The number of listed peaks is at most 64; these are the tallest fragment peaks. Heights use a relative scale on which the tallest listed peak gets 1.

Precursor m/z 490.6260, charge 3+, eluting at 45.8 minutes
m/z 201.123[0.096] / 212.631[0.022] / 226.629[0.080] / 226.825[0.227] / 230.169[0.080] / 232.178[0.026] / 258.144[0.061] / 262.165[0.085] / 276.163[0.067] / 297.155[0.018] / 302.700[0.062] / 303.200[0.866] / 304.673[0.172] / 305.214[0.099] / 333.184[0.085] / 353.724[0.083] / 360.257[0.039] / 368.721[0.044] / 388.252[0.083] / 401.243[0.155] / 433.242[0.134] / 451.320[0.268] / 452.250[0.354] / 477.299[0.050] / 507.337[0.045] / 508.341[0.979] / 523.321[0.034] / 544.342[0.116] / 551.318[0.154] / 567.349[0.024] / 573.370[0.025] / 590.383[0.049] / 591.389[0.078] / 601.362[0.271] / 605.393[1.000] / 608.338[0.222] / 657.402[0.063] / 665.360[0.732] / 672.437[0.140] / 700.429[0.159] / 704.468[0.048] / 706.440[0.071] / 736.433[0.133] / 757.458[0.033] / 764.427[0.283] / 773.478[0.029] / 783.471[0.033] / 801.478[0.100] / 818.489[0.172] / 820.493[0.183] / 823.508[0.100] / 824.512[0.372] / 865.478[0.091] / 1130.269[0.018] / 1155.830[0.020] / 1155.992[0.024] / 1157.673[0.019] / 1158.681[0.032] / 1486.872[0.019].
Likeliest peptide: [TMTpro]-M[Oxidation]VGGVTPGK[TMTpro]
Match confidence: near certain
Could also be: none found
Modified residues: a TMTpro tag on the N-terminus, oxidation on M1 and a TMTpro tag on K9 | Molecular formula: C52[13C]14H114N12[15N]4O18S | Precursor error: -0.5 ppm | Intensity explained: 68% | Cleavages seen: 8 of 8 | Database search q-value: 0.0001 | From protein: Succinate--CoA ligase [ADP-forming] subunit alpha (sucD, Q6MGW0) | Residues: 35-43
Labelled peaks:
605.393,y3
508.341,y2
303.200,y3++
665.360,b4
452.250,b1
764.427,b5
601.362,b4-CH4SO
451.320,y1
608.338,b3
700.429,b5-CH4SO
551.318,b2
736.433,a5
544.342,b3-CH4SO
801.478,b6-CH4SO
305.214,intact tag
201.123,int(VT)
865.478,b6
353.724,y4++
706.440,y4
258.144,int(GVT)
523.321,a2

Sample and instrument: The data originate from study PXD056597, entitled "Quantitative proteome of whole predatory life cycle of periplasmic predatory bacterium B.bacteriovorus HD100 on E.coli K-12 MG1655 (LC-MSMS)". Organism of origin: Bdellovibrio bacteriovorus HD100. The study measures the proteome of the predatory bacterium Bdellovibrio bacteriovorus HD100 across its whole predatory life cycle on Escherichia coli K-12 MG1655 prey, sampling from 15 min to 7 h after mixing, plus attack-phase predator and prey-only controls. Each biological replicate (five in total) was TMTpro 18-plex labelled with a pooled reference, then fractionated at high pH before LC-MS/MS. Recorded for this sample: strain: HD100 and K-12 MG1655; material: cell pellet; genotype: wild type; medium: Ca/HEPES buffer. Proteins were cut into peptides with trypsin. MS used: Orbitrap Fusion Lumos.